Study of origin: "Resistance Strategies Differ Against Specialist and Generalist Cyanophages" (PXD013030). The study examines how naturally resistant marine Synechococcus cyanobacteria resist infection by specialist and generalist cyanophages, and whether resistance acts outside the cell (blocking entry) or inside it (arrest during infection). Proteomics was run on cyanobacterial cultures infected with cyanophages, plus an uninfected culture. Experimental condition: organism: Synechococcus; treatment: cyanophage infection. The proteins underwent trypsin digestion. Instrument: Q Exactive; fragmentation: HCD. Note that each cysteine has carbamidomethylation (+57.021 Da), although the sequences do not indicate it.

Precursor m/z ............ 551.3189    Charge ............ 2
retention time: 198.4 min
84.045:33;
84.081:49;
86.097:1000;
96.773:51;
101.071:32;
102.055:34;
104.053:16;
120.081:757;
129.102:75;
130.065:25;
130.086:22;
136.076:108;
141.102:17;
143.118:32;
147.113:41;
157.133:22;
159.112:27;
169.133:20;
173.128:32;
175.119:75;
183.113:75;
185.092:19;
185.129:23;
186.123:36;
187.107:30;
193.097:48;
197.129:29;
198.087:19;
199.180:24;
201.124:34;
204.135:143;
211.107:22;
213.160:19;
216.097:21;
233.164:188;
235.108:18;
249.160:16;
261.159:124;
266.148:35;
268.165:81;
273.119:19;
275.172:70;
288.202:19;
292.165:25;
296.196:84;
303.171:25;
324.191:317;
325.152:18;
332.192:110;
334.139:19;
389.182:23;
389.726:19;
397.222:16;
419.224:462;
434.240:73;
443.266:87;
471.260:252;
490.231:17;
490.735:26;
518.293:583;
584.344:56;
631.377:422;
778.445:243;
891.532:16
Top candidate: (pyro)-QVIFLVSGAGK
Chance of being right: 0.99
Modifications: cyclisation to pyroglutamate on the N-terminus
Theoretical neutral mass: 1100.6230 Da
Precursor error: +0.2 ppm
Share of listed intensity explained: 85%
Observed mass: 1100.623 Da
Residues the ladder does not order: Q1-V2
Matched peaks: a1 (84.045) | Imm-K-NH3 (84.081) | Imm-L/I (86.097) | Imm-Q (101.071) | Imm-F (120.081) | y1-H2O (129.102) | y1-NH3 (130.086) | y1 (147.113) | a2 (183.113) | y2-H2O (186.123) | y2-NH3 (187.107) | b2-H2O (193.097) | internal SGA-H2O (198.087) | y2 (204.135) | b2 (211.107) | internal VI (213.160) | internal SGA (216.097) | internal IF-CO (233.164) | internal IF (261.159) | internal SGAG (273.119) | y3 (275.172) | a3 (296.196) | b3 (324.191) | y4 (332.192) | y8^2 (389.726) | y5 (419.224) | a4 (443.266) | b4 (471.260) | y6 (518.293) | b5 (584.344) | y7 (631.377) | y8 (778.445) | y9 (891.532)